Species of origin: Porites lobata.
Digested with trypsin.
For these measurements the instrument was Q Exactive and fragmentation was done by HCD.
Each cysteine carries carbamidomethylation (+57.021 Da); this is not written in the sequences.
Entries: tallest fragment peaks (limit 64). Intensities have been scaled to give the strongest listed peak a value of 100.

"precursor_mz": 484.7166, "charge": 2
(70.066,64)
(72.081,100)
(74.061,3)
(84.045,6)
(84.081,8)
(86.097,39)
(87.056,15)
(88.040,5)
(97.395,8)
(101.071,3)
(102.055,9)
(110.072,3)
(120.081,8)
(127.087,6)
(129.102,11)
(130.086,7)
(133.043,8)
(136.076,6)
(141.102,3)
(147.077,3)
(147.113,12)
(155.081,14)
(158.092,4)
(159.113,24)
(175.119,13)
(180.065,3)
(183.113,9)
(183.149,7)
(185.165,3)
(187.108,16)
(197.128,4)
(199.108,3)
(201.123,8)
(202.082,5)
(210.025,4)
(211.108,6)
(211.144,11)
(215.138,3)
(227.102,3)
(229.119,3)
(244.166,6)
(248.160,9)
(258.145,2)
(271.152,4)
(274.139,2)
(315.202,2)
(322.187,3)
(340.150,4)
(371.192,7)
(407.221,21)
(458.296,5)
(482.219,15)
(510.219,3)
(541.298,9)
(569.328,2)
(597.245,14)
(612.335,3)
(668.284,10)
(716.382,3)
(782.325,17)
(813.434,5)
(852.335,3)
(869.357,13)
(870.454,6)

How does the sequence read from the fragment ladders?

The precursor sits at m/z 484.7166 with charge 2+, so the neutral mass is 967.419 Da.

We read the y series from the C-terminus, starting from water plus a proton (19.018):
y1 175.119: +156.101 = R
y2 322.187: +147.068 = F
y3 482.219: +160.032 = C(+57.02)
y4 597.245: +115.026 = D
y5 668.284: +71.039 = A
y6 782.325: +114.041 = N
y7 869.357: +87.032 = S
Taking the last y ion from MH+ leaves 99.07 = V

Peptide matched to the spectrum: VSNADCFR, computed mass 967.418 Da.

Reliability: 0.99
Fragment matches:
175.119 y1+
322.187 y2+
482.219 y3+
597.245 y4+
668.284 y5+
782.325 y6+
869.357 y7+
187.108 b2+
158.092 y1-NH3+
852.335 y7-NH3+
159.113 a2+
72.081 immonium V
87.056 immonium N
88.040 immonium D
120.081 immonium F
133.043 immonium C(cam)
Probable second peptide in the scan: PGPEEPITK, 2+, precursor 484.26. Ions: y1+ 147.113, b2+ 155.081, y2+ 248.160, y4+ 458.296, b5+ 510.219, y6+ 716.382, y7+ 813.434, y8+ 870.454